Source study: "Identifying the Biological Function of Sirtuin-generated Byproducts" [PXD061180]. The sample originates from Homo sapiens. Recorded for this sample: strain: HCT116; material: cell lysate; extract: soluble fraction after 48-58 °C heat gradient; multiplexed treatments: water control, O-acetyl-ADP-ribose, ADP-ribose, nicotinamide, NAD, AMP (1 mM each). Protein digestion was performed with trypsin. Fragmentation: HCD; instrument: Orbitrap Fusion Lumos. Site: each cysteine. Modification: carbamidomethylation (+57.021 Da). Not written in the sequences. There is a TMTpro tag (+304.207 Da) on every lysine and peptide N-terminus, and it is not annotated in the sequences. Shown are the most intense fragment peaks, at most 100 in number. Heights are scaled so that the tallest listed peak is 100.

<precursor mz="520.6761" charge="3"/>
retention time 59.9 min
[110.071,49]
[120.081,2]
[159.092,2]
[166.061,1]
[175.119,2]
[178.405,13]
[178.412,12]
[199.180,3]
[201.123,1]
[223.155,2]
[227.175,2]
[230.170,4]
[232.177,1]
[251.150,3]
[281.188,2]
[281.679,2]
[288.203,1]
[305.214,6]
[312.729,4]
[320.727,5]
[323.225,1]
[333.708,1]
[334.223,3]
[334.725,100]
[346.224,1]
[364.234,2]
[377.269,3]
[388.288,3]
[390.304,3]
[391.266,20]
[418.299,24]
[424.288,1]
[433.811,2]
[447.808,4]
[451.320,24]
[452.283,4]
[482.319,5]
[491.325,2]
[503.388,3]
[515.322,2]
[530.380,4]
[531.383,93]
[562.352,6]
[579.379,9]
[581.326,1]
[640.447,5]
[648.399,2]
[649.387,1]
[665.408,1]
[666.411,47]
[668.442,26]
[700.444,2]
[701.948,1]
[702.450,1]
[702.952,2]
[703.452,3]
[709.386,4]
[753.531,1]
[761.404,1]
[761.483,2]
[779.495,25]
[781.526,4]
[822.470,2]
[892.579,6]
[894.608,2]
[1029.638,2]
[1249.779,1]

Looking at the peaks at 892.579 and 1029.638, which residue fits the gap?
Observed difference: 137.059. Matching residue: histidine (H). Residue mass: 137.059.

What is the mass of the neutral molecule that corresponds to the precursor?
Computed: 1559.006 Da. Method: (m/z − 1.00728) × 3.

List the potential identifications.
LIHLLSQK
Estimated probability: 99%

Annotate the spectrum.
110.071: immonium H, 199.180: LL-CO internal, 201.123: LS internal, 223.155: IH-CO internal, 227.175: LL internal, 251.150: IH internal, 281.679: y2-NH3^2+, 305.214: intact tag, 333.708: y3^2+, 334.725: b3^2+, 364.234: IHL internal, 390.304: a1, 391.266: b4^2+, 418.299: b1, 447.808: b5^2+, 451.320: y1, 482.319: b6-H2O^2+, 491.325: b6^2+, 503.388: a2, 515.322: y6^2+, 531.383: b2, 562.352: y2-NH3, 579.379: y2, 640.447: a3, 648.399: y3-H2O, 649.387: y3-NH3, 666.411: y3, 668.442: b3, 753.531: a4, 761.483: y4-H2O, 779.495: y4, 781.526: b4, 892.579: y5, 894.608: b5, 1029.638: y6

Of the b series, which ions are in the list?
b1, b2, b3, b4, b5 and b6.

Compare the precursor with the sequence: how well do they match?
The m/z should be 520.6758 in theory, so the error is +0.6 ppm.

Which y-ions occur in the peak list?
y1, y2, y3, y4, y5 and y6.